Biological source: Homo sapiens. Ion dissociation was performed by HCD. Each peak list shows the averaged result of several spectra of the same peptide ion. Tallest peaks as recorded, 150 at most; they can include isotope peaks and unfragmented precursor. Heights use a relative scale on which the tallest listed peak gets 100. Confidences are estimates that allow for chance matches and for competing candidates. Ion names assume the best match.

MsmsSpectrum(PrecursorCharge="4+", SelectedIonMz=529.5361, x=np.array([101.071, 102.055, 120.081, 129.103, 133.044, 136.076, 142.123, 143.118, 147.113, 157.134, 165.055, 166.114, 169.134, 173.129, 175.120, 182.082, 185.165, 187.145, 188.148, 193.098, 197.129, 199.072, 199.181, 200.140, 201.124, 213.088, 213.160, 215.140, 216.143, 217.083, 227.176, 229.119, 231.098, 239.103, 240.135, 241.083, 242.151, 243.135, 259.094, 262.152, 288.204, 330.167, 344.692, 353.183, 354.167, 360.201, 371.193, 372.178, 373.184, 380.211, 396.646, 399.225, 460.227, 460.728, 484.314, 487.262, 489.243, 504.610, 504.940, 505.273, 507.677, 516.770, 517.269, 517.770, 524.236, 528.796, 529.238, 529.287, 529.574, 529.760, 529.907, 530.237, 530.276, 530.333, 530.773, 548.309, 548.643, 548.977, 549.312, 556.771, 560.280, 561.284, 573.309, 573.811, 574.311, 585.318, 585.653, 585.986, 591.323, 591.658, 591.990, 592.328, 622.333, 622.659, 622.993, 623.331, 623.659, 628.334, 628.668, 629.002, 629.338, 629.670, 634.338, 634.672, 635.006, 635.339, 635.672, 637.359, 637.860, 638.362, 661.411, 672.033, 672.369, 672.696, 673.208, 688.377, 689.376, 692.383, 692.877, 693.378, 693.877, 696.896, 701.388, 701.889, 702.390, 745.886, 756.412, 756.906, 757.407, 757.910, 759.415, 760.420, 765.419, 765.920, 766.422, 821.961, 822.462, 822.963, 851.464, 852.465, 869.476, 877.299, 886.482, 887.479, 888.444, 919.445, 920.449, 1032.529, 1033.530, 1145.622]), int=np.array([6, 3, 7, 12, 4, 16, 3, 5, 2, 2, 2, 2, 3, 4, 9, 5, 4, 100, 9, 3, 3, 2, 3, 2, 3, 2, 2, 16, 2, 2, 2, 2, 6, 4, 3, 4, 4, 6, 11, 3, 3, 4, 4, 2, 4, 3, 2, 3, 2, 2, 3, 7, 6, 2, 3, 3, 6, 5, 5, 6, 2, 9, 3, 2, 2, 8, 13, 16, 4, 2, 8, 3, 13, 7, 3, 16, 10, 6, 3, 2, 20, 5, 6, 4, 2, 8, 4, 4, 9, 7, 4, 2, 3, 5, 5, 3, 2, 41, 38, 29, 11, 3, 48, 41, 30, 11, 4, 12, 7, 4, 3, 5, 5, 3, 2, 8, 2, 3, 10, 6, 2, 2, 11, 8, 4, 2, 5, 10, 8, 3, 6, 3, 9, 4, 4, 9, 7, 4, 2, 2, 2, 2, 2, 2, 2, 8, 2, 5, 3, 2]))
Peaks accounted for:
mz,ion
101.071,Q immonium
102.055,E immonium
133.044,C(cam) immonium
175.120,y1
187.145,a2
188.148,a2 isotope
197.129,b2-H2O
199.181,internal IL-CO
200.140,internal AK
215.140,b2
216.143,b2 isotope
227.176,internal IL
231.098,internal EE-CO
241.083,internal EE-H2O
242.151,internal LQ
243.135,internal IE
259.094,internal EE
344.692,y6(2+)
353.183,internal ELQ-H2O
354.167,internal IEE-H2O
360.201,y3
371.193,internal ELQ
372.178,internal IEE
380.211,y7(2+)
460.227,y8(2+)
460.728,y8(2+) isotope
489.243,y4
516.770,y9(2+)
517.269,y9(2+) isotope
517.770,y9(2+) 2nd isotope
548.309,y14(3+)
548.643,y14(3+) isotope
548.977,y14(3+) 2nd isotope
549.312,y14(3+) 3rd isotope
560.280,y5
561.284,y5 isotope
573.309,y10(2+)
573.811,y10(2+) isotope
574.311,y10(2+) 2nd isotope
591.323,y15(3+)
591.658,y15(3+) isotope
591.990,y15(3+) 2nd isotope
592.328,y15(3+) 3rd isotope
634.338,y16(3+)
634.672,y16(3+) isotope
635.006,y16(3+) 2nd isotope
635.339,y16(3+) 3rd isotope
637.359,y11(2+)
637.860,y11(2+) isotope
638.362,y11(2+) 2nd isotope
672.033,y17(3+)
672.369,y17(3+) isotope
672.696,y17(3+) 2nd isotope
688.377,y6
689.376,y6 isotope
692.383,y12-H2O(2+)
692.877,y12-NH3(2+)
693.378,y12-NH3(2+) isotope
693.877,y12-NH3(2+) 2nd isotope
701.388,y12(2+)
701.889,y12(2+) isotope
702.390,y12(2+) 2nd isotope
756.412,y13-H2O(2+)
756.906,y13-NH3(2+)
757.407,y13-NH3(2+) isotope
757.910,y13-NH3(2+) 2nd isotope
759.415,y7
760.420,y7 isotope
765.419,y13(2+)
765.920,y13(2+) isotope
766.422,y13(2+) 2nd isotope
821.961,y14(2+)
822.462,y14(2+) isotope
822.963,y14(2+) 2nd isotope
886.482,y15(2+)
919.445,y8
920.449,y8 isotope
1032.529,y9
1033.530,y9 isotope
1145.622,y10
What it could be:
* TIEELQQKILC[Carbamidomethyl]AKAENAR: almost certain, 99%
Modified residues: carbamidomethylation on C11
Formula: C89H155N27O30S
Calculated monoisotopic mass: 2114.1154 Da
Bonds covered: 16 of 17
Residues the ladder does not order: N16-A17